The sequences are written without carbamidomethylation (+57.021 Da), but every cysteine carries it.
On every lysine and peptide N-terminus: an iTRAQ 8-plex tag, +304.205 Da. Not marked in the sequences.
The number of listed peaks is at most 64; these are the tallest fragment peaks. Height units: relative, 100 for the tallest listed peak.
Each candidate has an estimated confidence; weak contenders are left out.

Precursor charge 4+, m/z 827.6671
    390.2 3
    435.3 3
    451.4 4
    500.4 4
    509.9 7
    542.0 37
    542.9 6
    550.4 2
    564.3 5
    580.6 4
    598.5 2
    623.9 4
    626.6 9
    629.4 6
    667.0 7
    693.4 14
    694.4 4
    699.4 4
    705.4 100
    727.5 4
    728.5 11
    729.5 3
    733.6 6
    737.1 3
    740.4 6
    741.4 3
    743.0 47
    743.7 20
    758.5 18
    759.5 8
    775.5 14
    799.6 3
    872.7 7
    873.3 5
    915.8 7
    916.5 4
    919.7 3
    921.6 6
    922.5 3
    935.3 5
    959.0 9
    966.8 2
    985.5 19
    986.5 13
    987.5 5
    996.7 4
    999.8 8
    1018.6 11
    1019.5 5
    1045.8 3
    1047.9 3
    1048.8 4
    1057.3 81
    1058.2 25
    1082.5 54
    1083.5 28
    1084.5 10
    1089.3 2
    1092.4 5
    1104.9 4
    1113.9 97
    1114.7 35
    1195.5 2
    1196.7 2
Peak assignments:
435.3: y3+ +IM[+15.9949]R
564.3: y4+ +E
693.4: y5+ +E
985.5: y7+ +YE
1082.5: y8+ +P
542.0: y8++
1195.5: y9+ +L
626.6: b8++
935.3: b13++
999.8: b14++ +E
1057.3: b15++ +D
705.4: b15+++
1113.9: b16++ +L
743.0: b16+++
775.5: b17+++ +P
959.0: b21+++
629.4: a3+
694.4: y5+ 13C
986.5: y7+ 13C
1083.5: y8+ 13C
Proposed peptide: VPRPERPDLVFEEEDLPYEEEIM[+15.9949]R
Probability correct: 0.90
Modified residues: oxidation on M23
Chemical formula: C139[13C]7H227N36[15N]O48S
Monoisotopic mass: 3306.6385 Da
Matched intensity: 66%
Protein match: Pre-mRNA-splicing factor SYF1 (Xab2, Q99PK0)
Location: 7-30
Precursor neutral mass: 3306.639 Da

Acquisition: Organism of origin: Rattus rattus. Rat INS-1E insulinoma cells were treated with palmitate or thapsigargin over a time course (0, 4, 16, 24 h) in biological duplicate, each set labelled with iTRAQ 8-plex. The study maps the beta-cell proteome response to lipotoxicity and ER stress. Conditions of this sample: material: INS-1E insulinoma cells; strain: INS-1E. The protease used was trypsin. Recorded with CID fragmentation (instrument: LTQ Orbitrap Velos). MS2 resolution: low (0.5 m/z tolerance).